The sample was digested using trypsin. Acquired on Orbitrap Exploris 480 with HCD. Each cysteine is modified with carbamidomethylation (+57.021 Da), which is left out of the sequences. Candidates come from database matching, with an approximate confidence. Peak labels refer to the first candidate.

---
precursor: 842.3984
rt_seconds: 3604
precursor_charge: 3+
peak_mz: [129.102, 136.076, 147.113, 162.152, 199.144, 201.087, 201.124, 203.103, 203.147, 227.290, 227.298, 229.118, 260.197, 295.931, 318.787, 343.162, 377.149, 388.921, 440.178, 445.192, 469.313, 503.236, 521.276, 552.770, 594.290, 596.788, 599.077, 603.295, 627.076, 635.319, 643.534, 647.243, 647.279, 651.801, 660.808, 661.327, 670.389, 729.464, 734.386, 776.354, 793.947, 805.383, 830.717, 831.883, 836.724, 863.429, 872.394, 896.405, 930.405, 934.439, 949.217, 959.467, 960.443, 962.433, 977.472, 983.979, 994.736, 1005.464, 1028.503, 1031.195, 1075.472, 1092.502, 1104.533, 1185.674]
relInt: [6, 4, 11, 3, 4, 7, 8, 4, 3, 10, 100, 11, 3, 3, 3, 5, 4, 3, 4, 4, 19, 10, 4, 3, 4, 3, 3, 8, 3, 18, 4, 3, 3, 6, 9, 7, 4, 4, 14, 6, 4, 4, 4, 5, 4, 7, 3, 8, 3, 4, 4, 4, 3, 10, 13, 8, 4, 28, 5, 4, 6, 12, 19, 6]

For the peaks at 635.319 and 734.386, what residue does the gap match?
The interval measures 99.067 and matches valine (V), residue mass 99.068.

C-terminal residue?
Lysine, written K.

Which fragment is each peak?
147.113 y1 +K; 260.197 y2 +L; 521.276 y4 +NM(ox); 635.319 y5 +N; 734.386 y6 +V; 863.429 y7 +E; 977.472 y8 +N; 1092.502 y9 +D; 934.439 y16++; 201.087 b2 +AE; 805.383 b7; 1005.464 b9 +AE; 503.236 b9++; 1104.533 b10 +V; 552.770 b10++; 603.295 b11++ +T; 660.808 b12++ +D; 831.883 b15++ +LDN; 896.405 b16++ +E; 129.102 y1-H2O; 670.389 y6-CH4SO; 959.467 y8-H2O; 960.443 y8-NH3; 1028.503 y9-CH4SO; 1075.472 y9-NH3; 594.290 b11-H2O++; 651.801 b12-H2O++; 836.724 prec-NH3+++; 201.124 internal VT; 229.118 internal EV; 343.162 internal LDN; 445.192 internal EVTD

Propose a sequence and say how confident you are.
#1 AEAERTFAEVTDLDNEVNNM(ox)LK (very high)

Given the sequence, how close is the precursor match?
The theoretical value, m/z 842.3990, yields a relative error of -0.7 ppm.

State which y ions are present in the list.
y1, y2, y4, y5, y6, y7, y8, y9 and y16.